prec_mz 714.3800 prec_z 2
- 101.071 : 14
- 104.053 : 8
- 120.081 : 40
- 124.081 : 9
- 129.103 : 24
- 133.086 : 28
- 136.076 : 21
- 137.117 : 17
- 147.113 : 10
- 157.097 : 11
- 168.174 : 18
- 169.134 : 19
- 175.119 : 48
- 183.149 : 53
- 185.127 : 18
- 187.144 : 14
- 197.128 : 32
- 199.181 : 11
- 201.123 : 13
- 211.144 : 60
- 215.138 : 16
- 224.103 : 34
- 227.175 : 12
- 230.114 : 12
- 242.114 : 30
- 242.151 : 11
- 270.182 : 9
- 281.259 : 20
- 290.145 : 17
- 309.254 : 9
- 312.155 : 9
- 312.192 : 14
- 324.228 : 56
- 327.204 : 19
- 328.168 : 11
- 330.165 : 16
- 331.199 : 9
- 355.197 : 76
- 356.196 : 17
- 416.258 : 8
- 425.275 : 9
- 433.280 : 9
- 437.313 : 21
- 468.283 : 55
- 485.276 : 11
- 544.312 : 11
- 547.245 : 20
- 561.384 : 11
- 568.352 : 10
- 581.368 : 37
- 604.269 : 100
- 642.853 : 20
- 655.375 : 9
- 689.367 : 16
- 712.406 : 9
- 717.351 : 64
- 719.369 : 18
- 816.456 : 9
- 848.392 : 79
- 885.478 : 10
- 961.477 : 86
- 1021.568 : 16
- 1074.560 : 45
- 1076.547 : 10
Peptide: (+42.01)-TPLLLMLGQEDR
P(correct): 0.99
Chemical formula: C62H106N16O20S
Monoisotopic mass: 1426.7490 Da
Share of listed intensity explained: 38%
Bonds covered: 9 of 11
Taxon: Homo sapiens
Neutral mass: 1426.745 Da
Order not fixed by the main ion series: P2-L3, Q9-E10
Explained peaks: y1 +R 175.119 | y2 +D 290.145 | y4 +QE 547.245 | y5 +G 604.269 | y6 +L 717.351 | y7 +M 848.392 | y8 +L 961.477 | y9 +L 1074.560 | y11(2+) +PL 642.853 | internal PLL 324.228 | internal PLLL 437.313 | internal PLLLM 568.352 | immonium Q 101.071 | immonium M 104.053

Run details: The biological material was derived from Homo sapiens. Proteins were subjected to digestion with trypsin. Fragmented using HCD.